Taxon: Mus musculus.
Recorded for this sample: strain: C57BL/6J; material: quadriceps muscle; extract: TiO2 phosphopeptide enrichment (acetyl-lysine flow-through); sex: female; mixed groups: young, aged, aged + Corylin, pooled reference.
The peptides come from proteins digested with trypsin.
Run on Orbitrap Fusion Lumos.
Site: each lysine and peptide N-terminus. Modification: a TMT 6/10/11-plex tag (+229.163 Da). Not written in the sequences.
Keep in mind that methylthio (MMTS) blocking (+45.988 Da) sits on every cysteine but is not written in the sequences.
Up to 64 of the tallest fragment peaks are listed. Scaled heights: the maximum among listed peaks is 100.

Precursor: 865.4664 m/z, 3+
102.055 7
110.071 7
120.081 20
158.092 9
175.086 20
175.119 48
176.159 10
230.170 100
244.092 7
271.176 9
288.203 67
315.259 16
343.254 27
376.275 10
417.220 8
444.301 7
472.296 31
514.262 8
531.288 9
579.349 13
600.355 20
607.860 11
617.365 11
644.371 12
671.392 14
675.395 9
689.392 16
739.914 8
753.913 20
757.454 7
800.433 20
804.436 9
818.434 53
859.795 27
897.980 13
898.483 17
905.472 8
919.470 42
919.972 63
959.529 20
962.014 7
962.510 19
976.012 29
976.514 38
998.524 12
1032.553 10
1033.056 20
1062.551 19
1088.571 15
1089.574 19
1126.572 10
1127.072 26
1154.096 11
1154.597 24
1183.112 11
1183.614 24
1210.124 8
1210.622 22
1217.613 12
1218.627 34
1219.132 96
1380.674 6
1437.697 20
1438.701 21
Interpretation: LEQAEKGYEEW[Oxidation]LLNEIR - fairly high, 90%
Modified residues: oxidation on W11 | Monoisotopic mass: 2593.3794 Da | Precursor error: -0.8 ppm | Residues whose order the peaks leave open: none
Fragment matches:
y1 175.119
y2 288.203
y4 531.288
y5 644.371
y6 757.454
y7 959.529
y8 1088.571
y9 1217.613
y10 1380.674
y11 1437.697
y12^2 897.980
y13^2 962.510
y16^2 1126.572
b1 343.254
b2 472.296
b3 600.355
b4 671.392
b5 800.433
b6^2 579.349
b7^2 607.860
b8^2 689.392
b9^2 753.913
b10^2 818.434
b11^2 919.470
b12^2 976.012
b13^2 1032.553
b14^2 1089.574
b15^2 1154.096
y1-17 158.092
y2-17 271.176
y4-17 514.262
a1 315.259
a2 444.301
precursor-17^3 859.795
internal-NE 244.092
immonium E 102.055
whole tag 230.170
y12^2+i 898.483
b11^2+i 919.972
b12^2+i 976.514
b13^2+i 1033.056
y16^2+i 1127.072
b15^2+i 1154.597
y11+i 1438.701